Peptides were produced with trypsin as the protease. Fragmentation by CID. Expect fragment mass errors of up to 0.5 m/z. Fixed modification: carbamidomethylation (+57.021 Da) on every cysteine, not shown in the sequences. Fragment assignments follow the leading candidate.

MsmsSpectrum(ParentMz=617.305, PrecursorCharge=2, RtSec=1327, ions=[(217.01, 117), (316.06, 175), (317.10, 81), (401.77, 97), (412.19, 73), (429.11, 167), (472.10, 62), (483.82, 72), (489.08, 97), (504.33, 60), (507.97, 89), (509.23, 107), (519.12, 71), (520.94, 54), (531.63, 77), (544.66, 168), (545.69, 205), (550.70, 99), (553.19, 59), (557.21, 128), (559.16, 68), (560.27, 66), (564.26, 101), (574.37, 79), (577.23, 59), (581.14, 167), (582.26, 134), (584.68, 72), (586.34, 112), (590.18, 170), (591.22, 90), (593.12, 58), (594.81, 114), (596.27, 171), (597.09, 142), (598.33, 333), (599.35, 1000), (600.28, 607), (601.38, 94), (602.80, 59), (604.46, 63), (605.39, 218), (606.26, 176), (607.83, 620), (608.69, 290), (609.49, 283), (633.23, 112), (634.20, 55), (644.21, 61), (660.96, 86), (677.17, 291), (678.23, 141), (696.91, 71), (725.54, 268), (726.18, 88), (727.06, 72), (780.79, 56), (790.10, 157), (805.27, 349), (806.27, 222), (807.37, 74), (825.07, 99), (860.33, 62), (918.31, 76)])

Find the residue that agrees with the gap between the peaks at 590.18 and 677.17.
Measured gap 86.99 versus residue mass 87.03: a match to serine (S).

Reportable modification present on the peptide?
None to report.

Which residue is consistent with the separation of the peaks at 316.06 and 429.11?
The distance between the peaks is 113.05, which fits the residue mass of leucine or isoleucine (L/I), 113.08.

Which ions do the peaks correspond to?
317.10 is y3 +AAR, 489.08 is y5 +GD, 590.18 is y6 +T, 677.17 is y7 +S, 805.27 is y8 +Q, 918.31 is y9 +I, 509.23 is y10^2 +V, 217.01 is b2 +SE, 316.06 is b3 +V, 429.11 is b4 +I, 557.21 is b5 +Q, 644.21 is b6 +S, 472.10 is y5-NH3, 607.83 is precursor-H2O^2, 678.23 is y7 13C, 806.27 is y8 13C

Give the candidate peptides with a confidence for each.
{"SEVIQSTGDAAR": "firm"}

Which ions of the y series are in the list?
y3, y5, y6, y7, y8, y9 and y10.

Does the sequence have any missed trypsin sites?
Missed sites: 0.

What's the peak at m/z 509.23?
Ion: y10^2. m/z: 509.23. Corresponds to the last 10 residues (VIQSTGDAAR), charge 2+.